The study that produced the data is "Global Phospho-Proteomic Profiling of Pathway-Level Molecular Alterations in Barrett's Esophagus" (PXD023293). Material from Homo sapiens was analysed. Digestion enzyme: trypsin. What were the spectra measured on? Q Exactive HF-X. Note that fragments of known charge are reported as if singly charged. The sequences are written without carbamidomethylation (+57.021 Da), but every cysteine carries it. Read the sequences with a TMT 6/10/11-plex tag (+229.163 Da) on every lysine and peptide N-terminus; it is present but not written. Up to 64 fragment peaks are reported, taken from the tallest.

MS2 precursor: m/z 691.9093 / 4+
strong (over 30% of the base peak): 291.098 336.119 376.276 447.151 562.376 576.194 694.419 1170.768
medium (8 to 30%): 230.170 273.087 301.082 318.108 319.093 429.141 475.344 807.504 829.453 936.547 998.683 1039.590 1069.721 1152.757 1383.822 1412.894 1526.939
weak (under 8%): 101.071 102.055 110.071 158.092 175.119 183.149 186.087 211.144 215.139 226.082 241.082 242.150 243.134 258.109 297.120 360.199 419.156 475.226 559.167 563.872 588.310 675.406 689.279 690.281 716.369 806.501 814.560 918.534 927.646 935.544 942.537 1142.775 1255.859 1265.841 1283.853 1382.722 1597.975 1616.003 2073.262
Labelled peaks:
- 175.119: y1
- 360.199: y3
- 475.226: y4
- 588.310: y5
- 716.369: y6
- 829.453: y7
- 942.537: y8
- 1039.590: y9
- 814.560: b3
- 927.646: b4
- 998.683: b5
- 1069.721: b6
- 1170.768: b7
- 1283.853: b8
- 1412.894: b9
- 1526.939: b10
- 1597.975: b11
- 158.092: y1-NH3
- 1152.757: b7-H2O
- 1265.841: b8-H2O
- 1142.775: a7
- 1255.859: a8
- 101.071: imm(Q)
- 102.055: imm(E)
- 230.170: cleaved tag
Peptide matches:
* NKIIAATIENAQPILQIDNAR (0.99)
Modified residues: only the fixed ones | Elemental formula: C116[13C]8H212N32[15N]2O36 | Calculated monoisotopic mass: 2763.6013 Da | Share of listed intensity explained: 25% | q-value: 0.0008 | Source protein: Keratin, type I cytoskeletal 16 (KRT16, P08779) | Protein positions: 176-196 | Precursor neutral mass: 2763.608 Da | Stretches of unproven order: N1-I3, N19-A20